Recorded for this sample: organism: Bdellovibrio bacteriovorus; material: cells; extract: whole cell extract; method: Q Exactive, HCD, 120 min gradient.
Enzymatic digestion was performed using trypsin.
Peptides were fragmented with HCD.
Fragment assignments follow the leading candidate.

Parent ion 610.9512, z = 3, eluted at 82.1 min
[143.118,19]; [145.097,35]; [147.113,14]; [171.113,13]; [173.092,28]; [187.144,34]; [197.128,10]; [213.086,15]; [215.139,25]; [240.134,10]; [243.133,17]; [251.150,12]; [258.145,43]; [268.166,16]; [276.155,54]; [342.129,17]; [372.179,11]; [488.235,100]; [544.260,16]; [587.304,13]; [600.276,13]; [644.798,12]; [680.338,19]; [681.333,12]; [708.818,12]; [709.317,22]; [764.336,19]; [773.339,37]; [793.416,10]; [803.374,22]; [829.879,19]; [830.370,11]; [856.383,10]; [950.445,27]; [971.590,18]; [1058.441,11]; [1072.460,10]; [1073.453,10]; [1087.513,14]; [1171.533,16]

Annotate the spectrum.
147.113 [y1], 276.155 [y2], 488.235 [y4], 587.304 [y5], 803.374 [y7], 950.445 [y8], 1087.513 [y9], 708.818 [y12^2], 773.339 [y13^2], 829.879 [y14^2], 173.092 [b2], 544.260 [b5], 258.145 [y2-18], 764.336 [y13-18^2], 268.166 [b3-18], 145.097 [a2], 187.144 [int(TL-28)], 197.128 [int(VP)], 213.086 [int(PD)], 215.139 [int(TL)], 243.133 [int(LE)], 342.129 [int(PDE)], 372.179 [int(LEE)]

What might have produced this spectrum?
#1 ATLEEAEHFSEVPDEK	confident, 99%

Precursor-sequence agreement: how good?
Calc. m/z 610.9513, error -0.1 ppm.

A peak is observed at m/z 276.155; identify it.
The ion at m/z 276.155 is y2, corresponding to the last 2 residues (EK), charge 1+.

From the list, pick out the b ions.
b2 and b5.